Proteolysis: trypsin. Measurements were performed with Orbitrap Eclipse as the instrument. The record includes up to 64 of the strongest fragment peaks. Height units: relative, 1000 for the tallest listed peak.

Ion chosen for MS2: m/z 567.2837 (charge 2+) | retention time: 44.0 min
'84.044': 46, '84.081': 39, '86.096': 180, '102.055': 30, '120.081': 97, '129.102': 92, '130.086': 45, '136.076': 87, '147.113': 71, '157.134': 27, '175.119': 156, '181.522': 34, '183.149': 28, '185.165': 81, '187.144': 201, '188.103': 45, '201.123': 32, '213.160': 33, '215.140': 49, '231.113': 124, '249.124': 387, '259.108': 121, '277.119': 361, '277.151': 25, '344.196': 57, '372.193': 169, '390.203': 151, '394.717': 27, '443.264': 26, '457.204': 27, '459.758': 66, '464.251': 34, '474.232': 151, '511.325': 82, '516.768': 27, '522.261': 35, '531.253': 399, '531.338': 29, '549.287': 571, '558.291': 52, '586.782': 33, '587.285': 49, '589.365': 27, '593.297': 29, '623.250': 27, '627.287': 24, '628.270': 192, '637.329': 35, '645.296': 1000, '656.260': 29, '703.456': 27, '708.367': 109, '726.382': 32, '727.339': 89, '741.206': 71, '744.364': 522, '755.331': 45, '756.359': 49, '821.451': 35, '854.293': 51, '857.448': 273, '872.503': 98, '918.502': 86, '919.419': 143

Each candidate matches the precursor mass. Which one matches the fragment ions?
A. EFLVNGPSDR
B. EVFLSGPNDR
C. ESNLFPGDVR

A. b and y ions matched to peaks: 8 for A, 2 for B and 1 for C.

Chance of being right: 0.99
Ion assignments: {"84.044": "imm(E-H2O)", "86.096": "imm(L/I)", "102.055": "a1", "120.081": "imm(F)", "175.119": "y1", "185.165": "LV-CO internal", "213.160": "LV internal", "249.124": "a2", "259.108": "b2-H2O", "277.119": "b2", "372.193": "b3-H2O", "390.203": "b3", "457.204": "y4-NH3", "474.232": "y4", "531.253": "y5", "627.287": "y6-H2O", "628.270": "y6-NH3", "645.296": "y6", "727.339": "y7-NH3", "744.364": "y7", "857.448": "y8"}